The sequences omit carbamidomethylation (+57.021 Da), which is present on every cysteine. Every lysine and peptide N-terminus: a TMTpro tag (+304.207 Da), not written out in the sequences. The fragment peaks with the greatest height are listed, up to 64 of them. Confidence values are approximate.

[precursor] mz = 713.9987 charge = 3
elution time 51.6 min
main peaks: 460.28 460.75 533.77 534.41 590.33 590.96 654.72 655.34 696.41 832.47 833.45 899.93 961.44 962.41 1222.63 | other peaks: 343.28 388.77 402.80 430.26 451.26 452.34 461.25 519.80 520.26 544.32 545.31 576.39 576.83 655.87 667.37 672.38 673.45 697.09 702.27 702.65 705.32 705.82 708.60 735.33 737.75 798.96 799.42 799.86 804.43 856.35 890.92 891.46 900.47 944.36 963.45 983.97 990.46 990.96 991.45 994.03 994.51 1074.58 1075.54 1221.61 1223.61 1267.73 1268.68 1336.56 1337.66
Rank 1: TTCHDFLECQNSPAR (prob. 99%)
Modified residues: only the fixed ones
Elemental formula: C82[13C]7H139N25[15N]2O30S2
Theoretical neutral mass: 2138.9798 Da
Share of listed intensity explained: 44%
Backbone bonds with an ion: 10 of 14
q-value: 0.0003
Source protein: Fibulin-2 (FBLN2, P98095)
Observed mass: 2138.974 Da
Fragment assignments: y3 at 343.28, y4 at 430.26, y5 at 544.32, y6 at 672.38, y7 at 832.47, y8 at 961.44, y9 at 1074.58, y10 at 1221.61, y11 at 1336.56, y12^2 at 737.75, b3 at 667.37, b4 at 804.43, b4^2 at 402.80, b5^2 at 460.28, b6^2 at 533.77, b7^2 at 590.33, b8^2 at 654.72, b10^2 at 798.96, y8-NH3 at 944.36, b5-H2O^2 at 451.26, y5+i at 545.31, y6+i at 673.45, y8+i at 962.41

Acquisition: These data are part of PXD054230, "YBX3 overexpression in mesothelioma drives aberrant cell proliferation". The biological source of the sample is Homo sapiens. Sample conditions: material: cultured cells; extract: OOPS interface (RNA-bound proteins); mixed conditions: mesothelioma patient-derived cell lines 7T, 8T, 13T and healthy primary control cells. The proteins were cleaved with trypsin. Instrument: Orbitrap Fusion Lumos; fragmentation: CID. Fragment tolerance: 0.5 m/z.